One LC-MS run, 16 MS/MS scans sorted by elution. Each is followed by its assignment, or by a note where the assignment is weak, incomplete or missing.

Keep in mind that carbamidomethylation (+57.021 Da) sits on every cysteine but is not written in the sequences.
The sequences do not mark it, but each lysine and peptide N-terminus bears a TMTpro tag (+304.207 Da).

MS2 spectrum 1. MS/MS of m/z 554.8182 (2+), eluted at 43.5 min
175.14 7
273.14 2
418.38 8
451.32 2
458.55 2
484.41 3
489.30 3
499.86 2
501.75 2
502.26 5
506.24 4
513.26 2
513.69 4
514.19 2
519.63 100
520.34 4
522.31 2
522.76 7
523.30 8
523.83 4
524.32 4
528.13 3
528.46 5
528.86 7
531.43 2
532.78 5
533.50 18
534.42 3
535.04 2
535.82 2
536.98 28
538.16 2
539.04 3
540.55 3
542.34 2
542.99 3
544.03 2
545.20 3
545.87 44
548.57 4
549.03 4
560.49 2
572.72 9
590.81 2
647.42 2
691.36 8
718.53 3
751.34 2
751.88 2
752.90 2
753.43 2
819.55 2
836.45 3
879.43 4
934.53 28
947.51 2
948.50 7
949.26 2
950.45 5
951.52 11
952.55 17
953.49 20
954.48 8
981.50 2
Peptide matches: {"LATTGADR": "toss-up, 50%"}
Precursor neutral mass: 1107.622 Da
Fragment assignments:
mz,ion
175.14,y1+
418.38,b1+
489.30,b2+
502.26,y5-NH3+
519.63,y5+
545.87,prec-H2O++
691.36,y7+ or b4+
934.53,b7+

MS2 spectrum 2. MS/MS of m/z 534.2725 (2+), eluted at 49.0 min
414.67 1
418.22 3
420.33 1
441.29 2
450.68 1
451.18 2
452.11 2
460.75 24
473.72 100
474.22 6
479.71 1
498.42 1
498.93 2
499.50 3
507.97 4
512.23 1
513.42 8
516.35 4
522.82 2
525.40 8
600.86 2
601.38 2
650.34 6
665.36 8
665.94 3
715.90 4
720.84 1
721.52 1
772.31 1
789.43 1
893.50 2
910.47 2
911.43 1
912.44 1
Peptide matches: no reliable match
Precursor neutral mass: 1066.530 Da

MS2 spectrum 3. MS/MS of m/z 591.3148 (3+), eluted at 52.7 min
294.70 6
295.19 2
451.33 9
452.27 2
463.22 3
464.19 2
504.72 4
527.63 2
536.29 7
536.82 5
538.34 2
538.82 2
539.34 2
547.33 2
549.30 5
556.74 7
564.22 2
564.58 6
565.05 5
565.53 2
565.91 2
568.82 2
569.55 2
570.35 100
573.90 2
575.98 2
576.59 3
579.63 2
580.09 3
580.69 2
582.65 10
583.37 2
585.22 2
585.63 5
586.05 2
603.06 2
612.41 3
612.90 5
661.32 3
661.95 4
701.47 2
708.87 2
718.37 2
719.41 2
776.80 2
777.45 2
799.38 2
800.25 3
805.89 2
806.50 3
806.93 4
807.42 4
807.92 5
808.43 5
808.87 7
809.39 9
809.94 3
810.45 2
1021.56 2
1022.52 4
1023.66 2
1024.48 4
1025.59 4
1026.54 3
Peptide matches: {"EDFNNM(ox)IHK": "very likely, 85%"}
Mods: oxidation on M6
Calculated monoisotopic mass: 1770.9220 Da
Precursor error: +0.3 ppm
Backbone bonds with an ion: 3 of 8
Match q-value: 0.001
Protein match: Sugar ABC transporter sugar-binding protein (KY5_6173, A0A291QHK6)
Precursor neutral mass: 1770.923 Da
Order not fixed by the main ion series: E1-D2, F3-M6, I7-H8
Fragment assignments:
mz,ion
451.33,y1+
452.27,y1+ 13C
549.30,b2+
570.35,y2-H2O+
612.41,y7++
701.47,y3+

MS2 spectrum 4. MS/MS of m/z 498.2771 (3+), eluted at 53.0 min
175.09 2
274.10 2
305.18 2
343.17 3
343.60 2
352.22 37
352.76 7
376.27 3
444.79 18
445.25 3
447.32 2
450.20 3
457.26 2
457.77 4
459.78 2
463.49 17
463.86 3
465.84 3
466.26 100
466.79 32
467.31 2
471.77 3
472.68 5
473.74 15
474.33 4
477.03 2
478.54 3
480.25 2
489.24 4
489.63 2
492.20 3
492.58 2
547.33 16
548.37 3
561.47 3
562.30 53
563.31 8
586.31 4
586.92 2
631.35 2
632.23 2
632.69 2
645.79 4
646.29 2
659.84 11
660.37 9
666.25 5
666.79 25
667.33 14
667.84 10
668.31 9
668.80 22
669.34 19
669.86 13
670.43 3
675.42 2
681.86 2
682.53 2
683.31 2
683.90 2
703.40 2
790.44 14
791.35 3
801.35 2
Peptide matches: {"AADLDRPGAFR": "very likely, 95%"}
Mods: only the fixed ones
Calculated monoisotopic mass: 1491.8119 Da
Precursor error: -1.6 ppm
Backbone bonds with an ion: 7 of 10
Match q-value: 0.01
Protein match: Phenylpropionate dioxygenase-related ring-hydroxylating dioxygenase, large terminal subunit (KY5_1142, A0A291Q322)
Precursor neutral mass: 1491.809 Da
Order not fixed by the main ion series: A1-A2, L4-D5, G8-A9
Fragment assignments:
mz,ion
352.22,y6++
447.32,b2+
450.20,y4+
466.26,y8++
473.74,b6++
547.33,y5+
548.37,y5+ 13C
562.30,b3+
563.31,b3+ 13C
586.31,b9++
659.84,b10++
703.40,y6+
790.44,b5+
791.35,b5+ 13C

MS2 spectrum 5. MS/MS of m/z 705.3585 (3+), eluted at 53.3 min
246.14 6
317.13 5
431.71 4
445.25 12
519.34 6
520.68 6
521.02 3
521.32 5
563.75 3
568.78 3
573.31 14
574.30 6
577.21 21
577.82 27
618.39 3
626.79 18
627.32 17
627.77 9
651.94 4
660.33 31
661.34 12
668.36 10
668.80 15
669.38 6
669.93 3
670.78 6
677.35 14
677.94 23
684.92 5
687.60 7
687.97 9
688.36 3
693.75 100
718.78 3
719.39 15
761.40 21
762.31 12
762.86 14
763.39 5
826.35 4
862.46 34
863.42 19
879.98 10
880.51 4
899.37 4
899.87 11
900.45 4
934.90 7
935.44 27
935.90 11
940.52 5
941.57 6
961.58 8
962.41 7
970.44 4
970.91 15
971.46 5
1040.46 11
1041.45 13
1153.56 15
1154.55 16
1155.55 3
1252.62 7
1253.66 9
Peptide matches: not identified
Precursor neutral mass: 2113.054 Da

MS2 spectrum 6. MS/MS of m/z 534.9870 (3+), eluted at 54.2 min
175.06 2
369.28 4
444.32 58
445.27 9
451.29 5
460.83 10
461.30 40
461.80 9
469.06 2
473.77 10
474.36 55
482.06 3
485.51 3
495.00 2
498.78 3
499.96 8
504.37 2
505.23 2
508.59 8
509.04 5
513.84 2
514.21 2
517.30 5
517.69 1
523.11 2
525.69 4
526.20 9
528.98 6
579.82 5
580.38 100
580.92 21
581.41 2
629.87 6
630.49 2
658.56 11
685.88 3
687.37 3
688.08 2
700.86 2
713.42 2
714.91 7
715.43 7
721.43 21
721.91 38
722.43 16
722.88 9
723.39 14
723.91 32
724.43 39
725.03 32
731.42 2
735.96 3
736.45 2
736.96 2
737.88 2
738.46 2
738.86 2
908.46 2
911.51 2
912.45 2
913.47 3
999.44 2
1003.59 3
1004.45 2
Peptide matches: {"KGSYDVGLR": "likely, 75%"}
Precursor neutral mass: 1601.939 Da
Fragment assignments:
mz,ion
175.06,y1+
369.28,b1++
444.32,y4+
445.27,y4+ 13C
523.11,b4++
580.38,b5++
629.87,b6++
658.56,b7++
714.91,b8++

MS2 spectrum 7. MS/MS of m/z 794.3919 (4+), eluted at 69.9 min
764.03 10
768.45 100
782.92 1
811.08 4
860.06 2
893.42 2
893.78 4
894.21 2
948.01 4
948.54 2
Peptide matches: unknown
Precursor neutral mass: 3173.538 Da

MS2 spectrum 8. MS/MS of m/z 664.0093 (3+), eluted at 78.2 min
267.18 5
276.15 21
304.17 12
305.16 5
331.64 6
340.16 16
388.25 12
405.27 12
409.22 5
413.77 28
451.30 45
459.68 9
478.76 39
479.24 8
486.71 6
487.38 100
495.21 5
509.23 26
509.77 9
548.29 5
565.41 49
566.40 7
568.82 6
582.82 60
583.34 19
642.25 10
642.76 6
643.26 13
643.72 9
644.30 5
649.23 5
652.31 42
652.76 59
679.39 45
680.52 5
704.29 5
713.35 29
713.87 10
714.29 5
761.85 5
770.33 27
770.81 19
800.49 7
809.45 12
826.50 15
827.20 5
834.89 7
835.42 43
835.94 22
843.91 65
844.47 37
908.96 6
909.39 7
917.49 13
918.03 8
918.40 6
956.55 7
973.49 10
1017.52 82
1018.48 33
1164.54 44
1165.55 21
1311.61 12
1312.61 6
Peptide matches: no confident match
Precursor neutral mass: 1989.006 Da

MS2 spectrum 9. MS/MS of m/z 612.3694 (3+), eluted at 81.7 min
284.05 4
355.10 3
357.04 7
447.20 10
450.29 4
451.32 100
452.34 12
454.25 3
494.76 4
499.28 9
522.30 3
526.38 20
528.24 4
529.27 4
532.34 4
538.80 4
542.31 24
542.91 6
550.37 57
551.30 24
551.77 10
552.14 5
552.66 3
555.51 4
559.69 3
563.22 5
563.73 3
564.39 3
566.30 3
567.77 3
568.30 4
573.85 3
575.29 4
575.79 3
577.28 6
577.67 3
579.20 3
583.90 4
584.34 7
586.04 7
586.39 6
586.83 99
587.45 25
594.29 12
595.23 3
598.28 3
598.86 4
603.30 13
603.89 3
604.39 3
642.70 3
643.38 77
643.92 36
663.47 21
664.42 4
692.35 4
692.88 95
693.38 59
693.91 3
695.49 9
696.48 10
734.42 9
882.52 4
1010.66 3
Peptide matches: {"VCPPETLALVK": "very likely, 90%"}
Mods: only the fixed ones
Calculated monoisotopic mass: 1834.0883 Da
Precursor error: -1.1 ppm
Backbone bonds with an ion: 4 of 10
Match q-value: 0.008
Protein match: Dipeptide transport system permease protein DppB (KY5_5221c, A0A291QEV4)
Precursor neutral mass: 1834.086 Da
Order not fixed by the main ion series: V1-L7
Fragment assignments:
mz,ion
451.32,y1+
452.34,y1+ 13C
542.31,b7-H2O++
550.37,y2+
551.77,b7++
586.83,b8++
643.38,b9++
663.47,y3+
664.42,y3+ 13C
692.88,b10++
734.42,y4+

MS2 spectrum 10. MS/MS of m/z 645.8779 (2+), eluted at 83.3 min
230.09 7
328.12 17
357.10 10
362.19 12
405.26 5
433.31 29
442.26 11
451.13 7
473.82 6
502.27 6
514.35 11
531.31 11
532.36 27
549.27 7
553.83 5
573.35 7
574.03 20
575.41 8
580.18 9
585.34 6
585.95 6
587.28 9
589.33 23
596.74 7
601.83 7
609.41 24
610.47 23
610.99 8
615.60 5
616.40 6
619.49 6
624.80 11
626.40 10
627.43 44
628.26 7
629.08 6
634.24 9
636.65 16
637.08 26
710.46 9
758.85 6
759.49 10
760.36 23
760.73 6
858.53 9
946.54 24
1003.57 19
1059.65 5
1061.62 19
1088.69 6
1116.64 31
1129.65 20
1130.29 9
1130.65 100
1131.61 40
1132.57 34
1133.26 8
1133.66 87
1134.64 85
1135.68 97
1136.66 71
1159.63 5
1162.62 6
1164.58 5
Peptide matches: {"GAVDLWGLR": "very likely, 95%"}
Mods: only the fixed ones
Calculated monoisotopic mass: 1289.7417 Da
Precursor error: -0.3 ppm
Backbone bonds with an ion: 7 of 8
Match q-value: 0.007
Protein match: protein-glutamate O-methyltransferase (KY5_4197c, A0A291QCN9)
Precursor neutral mass: 1289.741 Da
Order not fixed by the main ion series: D4-L5
Fragment assignments:
mz,ion
328.12,y3-NH3+
362.19,b1+
405.26,a2+
433.31,b2+
514.35,b3-H2O+
531.31,y4+
532.36,b3+
626.40,y5-H2O+
637.08,prec-H2O++
759.49,y6+
760.36,b5+
858.53,y7+
946.54,b6+
1003.57,b7+
1088.69,a8+
1116.64,b8+

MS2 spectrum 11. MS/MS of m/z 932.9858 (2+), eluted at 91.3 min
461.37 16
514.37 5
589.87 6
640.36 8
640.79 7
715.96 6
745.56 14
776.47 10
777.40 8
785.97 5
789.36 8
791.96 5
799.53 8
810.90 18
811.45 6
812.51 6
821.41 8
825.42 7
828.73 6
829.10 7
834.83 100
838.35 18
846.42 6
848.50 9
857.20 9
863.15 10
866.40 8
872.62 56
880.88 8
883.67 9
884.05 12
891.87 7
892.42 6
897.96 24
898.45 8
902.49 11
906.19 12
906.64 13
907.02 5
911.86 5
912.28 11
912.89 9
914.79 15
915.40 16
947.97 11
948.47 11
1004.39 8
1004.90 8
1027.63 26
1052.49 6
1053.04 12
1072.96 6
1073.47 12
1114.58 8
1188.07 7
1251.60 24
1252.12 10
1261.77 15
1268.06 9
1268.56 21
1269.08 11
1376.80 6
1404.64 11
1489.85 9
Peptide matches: not identified
Precursor neutral mass: 1863.957 Da

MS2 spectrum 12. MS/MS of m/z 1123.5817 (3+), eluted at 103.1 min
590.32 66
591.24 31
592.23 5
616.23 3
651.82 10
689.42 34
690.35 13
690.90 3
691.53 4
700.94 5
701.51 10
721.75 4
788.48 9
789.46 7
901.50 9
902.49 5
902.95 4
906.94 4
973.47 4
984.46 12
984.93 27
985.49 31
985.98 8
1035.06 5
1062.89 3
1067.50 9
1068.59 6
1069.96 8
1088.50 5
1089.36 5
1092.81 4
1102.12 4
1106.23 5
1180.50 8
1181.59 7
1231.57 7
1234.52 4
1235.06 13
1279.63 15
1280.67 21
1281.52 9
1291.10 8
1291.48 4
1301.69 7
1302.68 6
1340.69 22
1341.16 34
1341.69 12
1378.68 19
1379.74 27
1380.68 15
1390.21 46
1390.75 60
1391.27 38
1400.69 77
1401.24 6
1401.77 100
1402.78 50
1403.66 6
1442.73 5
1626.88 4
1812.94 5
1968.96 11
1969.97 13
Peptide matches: {"DGFAFCRSLPERAGVVAIPNAVFYDHR": "likely, 65%"}
Precursor neutral mass: 3367.723 Da
Fragment assignments:
mz,ion
590.32,y4+
591.24,y4+ 13C
616.23,y10++
651.82,y11++
701.51,y12++
984.93,b15++
1062.89,y19++
1106.23,y20++
1340.69,b9-H2O+
1390.21,b23++
1401.77,y12+
1402.78,y12+ 13C

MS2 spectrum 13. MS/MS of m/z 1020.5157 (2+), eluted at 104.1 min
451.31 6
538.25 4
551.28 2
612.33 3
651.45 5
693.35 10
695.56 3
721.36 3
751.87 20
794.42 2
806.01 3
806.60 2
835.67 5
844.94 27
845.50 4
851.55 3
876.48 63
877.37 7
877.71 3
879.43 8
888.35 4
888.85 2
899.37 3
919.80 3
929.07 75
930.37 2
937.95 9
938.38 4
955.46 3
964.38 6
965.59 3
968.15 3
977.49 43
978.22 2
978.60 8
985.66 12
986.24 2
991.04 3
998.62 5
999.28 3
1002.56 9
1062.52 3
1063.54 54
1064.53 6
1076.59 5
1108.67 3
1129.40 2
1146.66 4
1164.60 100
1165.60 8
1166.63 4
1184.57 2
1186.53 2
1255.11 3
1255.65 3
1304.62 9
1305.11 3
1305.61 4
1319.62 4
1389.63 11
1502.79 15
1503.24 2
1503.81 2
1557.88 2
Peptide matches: no reliable match
Precursor neutral mass: 2039.017 Da

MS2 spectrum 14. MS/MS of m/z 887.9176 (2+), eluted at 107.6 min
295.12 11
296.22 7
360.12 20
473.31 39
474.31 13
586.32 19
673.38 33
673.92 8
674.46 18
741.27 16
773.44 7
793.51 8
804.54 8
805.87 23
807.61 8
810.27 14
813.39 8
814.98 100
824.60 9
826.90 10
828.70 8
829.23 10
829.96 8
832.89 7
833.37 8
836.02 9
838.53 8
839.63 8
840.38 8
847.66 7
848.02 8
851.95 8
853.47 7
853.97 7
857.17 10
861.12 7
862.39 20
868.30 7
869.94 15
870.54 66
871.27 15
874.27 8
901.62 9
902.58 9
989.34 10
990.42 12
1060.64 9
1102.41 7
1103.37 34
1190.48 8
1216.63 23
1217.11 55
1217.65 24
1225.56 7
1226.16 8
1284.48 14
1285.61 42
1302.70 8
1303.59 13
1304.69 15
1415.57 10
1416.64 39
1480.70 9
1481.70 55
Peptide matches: unassigned
Precursor neutral mass: 1773.821 Da

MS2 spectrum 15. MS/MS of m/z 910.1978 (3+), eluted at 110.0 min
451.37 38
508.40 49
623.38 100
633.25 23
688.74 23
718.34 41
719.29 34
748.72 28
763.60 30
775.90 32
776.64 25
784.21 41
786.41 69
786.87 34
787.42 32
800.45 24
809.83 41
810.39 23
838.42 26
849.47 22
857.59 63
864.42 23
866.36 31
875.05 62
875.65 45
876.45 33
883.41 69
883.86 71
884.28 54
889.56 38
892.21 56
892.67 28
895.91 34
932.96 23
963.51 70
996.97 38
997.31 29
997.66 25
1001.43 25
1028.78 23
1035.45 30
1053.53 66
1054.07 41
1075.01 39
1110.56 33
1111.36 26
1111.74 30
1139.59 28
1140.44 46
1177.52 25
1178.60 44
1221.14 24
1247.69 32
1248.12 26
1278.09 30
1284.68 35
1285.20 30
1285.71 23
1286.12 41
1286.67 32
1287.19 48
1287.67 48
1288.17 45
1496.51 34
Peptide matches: no peptide assigned
Precursor neutral mass: 2727.572 Da

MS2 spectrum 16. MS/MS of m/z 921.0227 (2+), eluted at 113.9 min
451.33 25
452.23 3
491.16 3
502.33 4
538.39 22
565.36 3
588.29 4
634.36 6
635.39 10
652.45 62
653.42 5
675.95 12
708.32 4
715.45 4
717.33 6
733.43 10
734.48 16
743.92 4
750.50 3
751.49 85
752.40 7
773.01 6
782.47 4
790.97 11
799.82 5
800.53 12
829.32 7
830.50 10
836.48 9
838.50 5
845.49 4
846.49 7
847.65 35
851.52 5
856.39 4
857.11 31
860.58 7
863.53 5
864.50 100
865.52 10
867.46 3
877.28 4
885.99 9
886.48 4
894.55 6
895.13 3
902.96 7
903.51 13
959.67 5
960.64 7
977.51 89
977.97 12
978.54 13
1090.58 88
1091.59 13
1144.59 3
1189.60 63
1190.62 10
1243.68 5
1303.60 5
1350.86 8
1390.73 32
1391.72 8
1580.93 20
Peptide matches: {"FLSVNPGVASRFSR": "toss-up, 60%"}
Precursor neutral mass: 1840.031 Da
Fragment assignments:
mz,ion
635.39,y5-NH3+ or b3-NH3+
652.45,b3+ or y5+
733.43,b4-H2O+
734.48,b4-NH3+
751.49,b4+
752.40,b4+ 13C
847.65,b5-H2O+
865.52,b5+
1090.58,y10+
1091.59,y10+ 13C
1189.60,y11+
1190.62,y11+ 13C

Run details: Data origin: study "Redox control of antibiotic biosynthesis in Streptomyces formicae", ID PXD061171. Derived from Streptomyces formicae. The sample: material: whole-cell biomass; medium: SFM agar; time: 5 days growth. Digested with trypsin. The fragmentation method was CID, and the measurements were made on Orbitrap Eclipse. Fragment masses are of low resolution, good to about 0.5 m/z.